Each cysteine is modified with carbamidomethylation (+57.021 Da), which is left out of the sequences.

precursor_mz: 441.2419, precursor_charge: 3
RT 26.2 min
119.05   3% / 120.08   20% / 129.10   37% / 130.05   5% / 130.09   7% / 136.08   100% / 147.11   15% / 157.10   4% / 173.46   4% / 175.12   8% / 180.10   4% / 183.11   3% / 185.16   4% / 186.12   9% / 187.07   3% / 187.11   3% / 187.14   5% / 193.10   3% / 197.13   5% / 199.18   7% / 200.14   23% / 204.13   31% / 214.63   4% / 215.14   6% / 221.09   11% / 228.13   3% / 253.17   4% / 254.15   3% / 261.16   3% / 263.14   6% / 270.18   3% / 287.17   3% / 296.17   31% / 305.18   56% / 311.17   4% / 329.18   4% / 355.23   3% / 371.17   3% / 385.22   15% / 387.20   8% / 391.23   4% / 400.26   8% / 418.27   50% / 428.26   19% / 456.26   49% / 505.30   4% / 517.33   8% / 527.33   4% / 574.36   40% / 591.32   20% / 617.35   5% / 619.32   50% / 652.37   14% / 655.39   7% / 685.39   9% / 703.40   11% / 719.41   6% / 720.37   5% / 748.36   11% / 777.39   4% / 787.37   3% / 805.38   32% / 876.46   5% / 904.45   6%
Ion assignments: 147.11 y1, 204.13 y2, 305.18 y3, 418.27 y4, 517.33 y5, 574.36 y6, 703.40 y7, 385.22 b3, 619.32 b5, 748.36 b6, 805.38 b7, 904.45 b8, 129.10 y1-H2O, 130.09 y1-NH3, 186.12 y2-H2O, 187.11 y2-NH3, 287.17 y3-H2O, 400.26 y4-H2O, 685.39 y7-H2O, 253.17 b2-NH3, 787.37 b7-H2O, 591.32 a5, 720.37 a6, 777.39 a7, 876.46 a8, 157.10 int GV, 187.07 int EG, 187.14 int LT-CO, 197.13 int LT-H2O, 215.14 int LT, 270.18 int GVL, 120.08 imm. F
Call: LRN(deam)SFEGVLTGK
Estimated probability: 95%
PTMs: deamidation on N3
Monoisotopic mass: 1320.7038 Da
Mass error: +0.1 ppm
Share of listed intensity explained: 58%
Backbone bonds with an ion: 8 of 11
Measured neutral mass: 1320.704 Da

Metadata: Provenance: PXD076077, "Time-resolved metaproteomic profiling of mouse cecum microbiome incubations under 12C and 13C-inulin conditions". Protein digestion was performed with trypsin. Spectra were acquired by HCD fragmentation; the instrument was Orbitrap Fusion.